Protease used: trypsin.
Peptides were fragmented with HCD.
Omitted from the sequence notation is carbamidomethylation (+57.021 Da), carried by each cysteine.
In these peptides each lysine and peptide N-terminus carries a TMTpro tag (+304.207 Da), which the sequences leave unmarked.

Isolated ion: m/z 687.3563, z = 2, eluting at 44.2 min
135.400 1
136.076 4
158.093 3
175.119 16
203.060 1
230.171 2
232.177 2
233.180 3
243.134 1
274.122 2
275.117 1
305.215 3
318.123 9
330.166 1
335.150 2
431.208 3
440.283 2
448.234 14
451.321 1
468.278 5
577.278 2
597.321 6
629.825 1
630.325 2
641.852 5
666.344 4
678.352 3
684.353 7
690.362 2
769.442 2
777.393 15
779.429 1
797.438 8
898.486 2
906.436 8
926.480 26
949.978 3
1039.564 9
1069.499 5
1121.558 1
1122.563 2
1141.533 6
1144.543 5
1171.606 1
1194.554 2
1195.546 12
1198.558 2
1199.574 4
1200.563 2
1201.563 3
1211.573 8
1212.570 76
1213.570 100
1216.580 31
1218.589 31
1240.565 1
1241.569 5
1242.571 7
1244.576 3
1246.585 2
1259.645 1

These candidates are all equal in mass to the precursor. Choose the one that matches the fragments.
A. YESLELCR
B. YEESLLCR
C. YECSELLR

A, namely YESLELCR. For the b and y ions, the match counts are 13 for A, 10 for B and 6 for C.

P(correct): 0.99
Fragment annotation:
m/z 136.076: imm. Y
m/z 158.093: y1-NH3
m/z 175.119: y1
m/z 305.215: intact tag
m/z 318.123: y2-NH3
m/z 330.166: int(ESL)
m/z 335.150: y2
m/z 431.208: y3-NH3
m/z 440.283: a1
m/z 448.234: y3
m/z 468.278: b1
m/z 577.278: y4
m/z 597.321: b2
m/z 666.344: b3-H2O
m/z 678.352: prec-H2O 2+
m/z 684.353: b3
m/z 690.362: y5
m/z 769.442: a4
m/z 777.393: y6
m/z 779.429: b4-H2O
m/z 797.438: b4
m/z 898.486: a5
m/z 906.436: y7
m/z 926.480: b5
m/z 1039.564: b6